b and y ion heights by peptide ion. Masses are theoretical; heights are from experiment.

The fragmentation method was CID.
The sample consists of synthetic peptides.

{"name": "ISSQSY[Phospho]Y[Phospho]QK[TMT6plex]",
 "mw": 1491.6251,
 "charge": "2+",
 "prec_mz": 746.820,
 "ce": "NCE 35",
 "peakList": [[288.155, 1, "b3"], [376.276, 59, "y1"], [416.214, 12, "b4"], [503.246, 4, "b5"], [504.334, 33, "y2"], [539.216, 31, "y5²⁺"], [603.246, 27, "y6²⁺"], [646.762, 94, "y7²⁺"], [690.278, 49, "y8²⁺"], [746.276, 1, "b6"], [989.305, 11, "b7"], [990.394, 52, "y4"], [1077.426, 100, "y5"], [1117.364, 17, "b8"], [1205.484, 1, "y6"], [1292.516, 3, "y7"]]}

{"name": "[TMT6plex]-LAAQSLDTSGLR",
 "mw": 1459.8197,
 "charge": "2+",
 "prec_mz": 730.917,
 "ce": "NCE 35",
 "peakList": [[343.254, 19, "b1"], [345.224, 1, "y3"], [414.291, 17, "b2"], [432.257, 2, "y4"], [485.328, 14, "b3"], [533.304, 100, "y5"], [613.387, 15, "b4"], [648.331, 6, "y6"], [700.419, 10, "b5"], [761.415, 5, "y7"], [813.503, 8, "b6"], [848.447, 11, "y8"], [928.530, 89, "b7"], [976.506, 9, "y9"], [1029.578, 6, "b8"], [1047.543, 18, "y10"], [1116.610, 6, "b9"], [1118.580, 36, "y11"], [1173.631, 8, "b10"], [1286.715, 8, "b11"]]}

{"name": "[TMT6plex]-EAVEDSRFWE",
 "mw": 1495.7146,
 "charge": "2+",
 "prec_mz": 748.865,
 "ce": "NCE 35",
 "peakList": [[334.140, 3, "y2"], [359.213, 8, "b1"], [430.250, 13, "b2"], [508.764, 12, "b7²⁺"], [529.318, 10, "b3"], [582.298, 6, "b8²⁺"], [637.309, 1, "y4"], [658.361, 12, "b4"], [675.338, 29, "b9²⁺"], [724.341, 97, "y5"], [773.388, 100, "b5"], [839.368, 6, "y6"], [860.420, 2, "b6"], [968.411, 5, "y7"], [1067.479, 7, "y8"], [1138.516, 9, "y9"]]}

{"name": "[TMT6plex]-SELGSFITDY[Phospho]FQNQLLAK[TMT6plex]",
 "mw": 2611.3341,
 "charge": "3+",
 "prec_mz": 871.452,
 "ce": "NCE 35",
 "peakList": [[376.276, 22, "y1"], [446.245, 2, "b2"], [447.313, 26, "y2"], [458.295, 1, "y6²⁺"], [559.329, 3, "b3"], [560.397, 26, "y3"], [595.858, 3, "y8²⁺"], [616.350, 1, "b4"], [673.481, 16, "y4"], [703.382, 3, "b5"], [717.373, 1, "y9²⁺"], [774.887, 1, "y10²⁺"], [801.540, 5, "y5"], [825.411, 6, "y11²⁺"], [850.451, 11, "b6"], [915.582, 6, "y6"], [955.487, 1, "y13²⁺"], [963.535, 12, "b7"], [1027.514, 100, "y15²⁺"], [1043.641, 2, "y7"], [1064.583, 5, "b8"], [1179.609, 4, "b9"], [1422.639, 4, "b10"], [1569.708, 2, "b11"], [1697.766, 2, "b12"]]}

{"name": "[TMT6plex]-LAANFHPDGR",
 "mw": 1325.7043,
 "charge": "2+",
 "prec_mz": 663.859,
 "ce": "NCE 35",
 "peakList": [[232.140, 70, "y2"], [343.254, 21, "b1"], [347.167, 2, "y3"], [414.291, 17, "b2"], [442.253, 4, "b6²⁺"], [444.220, 21, "y4"], [457.217, 2, "y8²⁺"], [485.328, 11, "b3"], [490.779, 2, "b7²⁺"], [492.736, 1, "y9²⁺"], [548.293, 5, "b8²⁺"], [576.804, 6, "b9²⁺"], [581.279, 10, "y5"], [599.371, 21, "b4"], [728.347, 9, "y6"], [746.440, 32, "b5"], [842.390, 12, "y7"], [883.499, 59, "b6"], [913.427, 17, "y8"], [980.552, 1, "b7"], [984.465, 35, "y9"], [1095.578, 100, "b8"], [1152.600, 6, "b9"]]}

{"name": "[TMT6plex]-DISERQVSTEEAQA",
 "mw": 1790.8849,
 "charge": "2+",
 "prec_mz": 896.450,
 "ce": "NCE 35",
 "peakList": [[345.197, 8, "b1"], [458.281, 4, "b2"], [529.296, 3, "b7²⁺"], [545.313, 3, "b3"], [572.812, 2, "b8²⁺"], [623.335, 3, "b9²⁺"], [648.284, 1, "y6"], [667.813, 3, "y12²⁺"], [674.356, 11, "b4"], [687.857, 19, "b10²⁺"], [724.355, 2, "y13²⁺"], [735.316, 1, "y7"], [752.378, 60, "b11²⁺"], [787.897, 49, "b12²⁺"], [830.457, 8, "b5"], [834.384, 5, "y8"], [851.926, 100, "b13²⁺"], [958.516, 3, "b6"], [1057.584, 9, "b7"], [1118.544, 8, "y10"], [1144.616, 4, "b8"], [1245.664, 2, "b9"], [1247.586, 2, "y11"], [1334.618, 4, "y12"], [1374.706, 4, "b10"], [1447.702, 8, "y13"], [1503.749, 5, "b11"], [1574.786, 7, "b12"]]}

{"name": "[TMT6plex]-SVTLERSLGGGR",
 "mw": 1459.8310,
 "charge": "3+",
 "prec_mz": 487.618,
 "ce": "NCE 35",
 "peakList": [[173.595, 4, "y4²⁺"], [175.119, 10, "y1"], [230.137, 8, "y5²⁺"], [289.162, 8, "y3"], [317.202, 8, "b1"], [346.183, 56, "y4"], [351.704, 100, "y7²⁺"], [416.271, 17, "b2"], [458.277, 67, "b6²⁺"], [459.267, 35, "y5"], [501.793, 13, "b7²⁺"], [517.318, 35, "b3"], [523.291, 13, "y10²⁺"], [546.299, 77, "y6"], [558.335, 19, "b8²⁺"], [572.825, 21, "y11²⁺"], [586.845, 17, "b9²⁺"], [615.356, 33, "b10²⁺"], [630.402, 54, "b4"], [643.867, 71, "b11²⁺"], [759.445, 44, "b5"]]}

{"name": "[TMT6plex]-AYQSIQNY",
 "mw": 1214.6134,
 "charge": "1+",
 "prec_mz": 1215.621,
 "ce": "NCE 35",
 "peakList": [[424.183, 2, "y3"], [464.271, 15, "b2"], [592.329, 54, "b3"], [679.361, 71, "b4"], [752.357, 3, "y6"], [792.445, 78, "b5"], [915.421, 10, "y7"], [920.504, 100, "b6"], [1034.547, 98, "b7"]]}

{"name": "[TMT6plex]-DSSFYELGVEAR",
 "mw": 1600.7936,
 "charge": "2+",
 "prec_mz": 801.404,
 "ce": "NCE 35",
 "peakList": [[246.156, 24, "y2"], [345.197, 26, "b1"], [375.199, 3, "y3"], [432.229, 10, "b2"], [474.267, 3, "y4"], [519.261, 17, "b3"], [531.289, 14, "y5"], [629.309, 1, "y11²⁺"], [644.373, 73, "y6"], [666.330, 31, "b4"], [773.415, 16, "y7"], [829.393, 31, "b5"], [936.479, 24, "y8"], [958.436, 100, "b6"], [1071.520, 36, "b7"], [1083.547, 19, "y9"], [1128.541, 41, "b8"], [1170.579, 20, "y10"], [1227.609, 30, "b9"], [1257.611, 47, "y11"], [1356.652, 64, "b10"], [1427.689, 16, "b11"]]}

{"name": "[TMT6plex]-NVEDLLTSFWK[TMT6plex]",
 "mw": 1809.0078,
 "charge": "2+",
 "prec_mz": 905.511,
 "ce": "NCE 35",
 "peakList": [[344.213, 14, "b1"], [376.276, 20, "y1"], [443.282, 12, "b2"], [562.355, 26, "y2"], [572.324, 18, "b3"], [687.351, 100, "b4"], [709.423, 20, "y3"], [796.456, 26, "y4"], [800.435, 35, "b5"], [897.503, 26, "y5"], [913.519, 17, "b6"], [1010.587, 24, "y6"], [1014.567, 11, "b7"], [1101.599, 6, "b8"], [1123.671, 62, "y7"], [1238.698, 18, "y8"], [1248.667, 8, "b9"], [1367.741, 12, "y9"], [1434.747, 6, "b10"], [1466.809, 7, "y10"]]}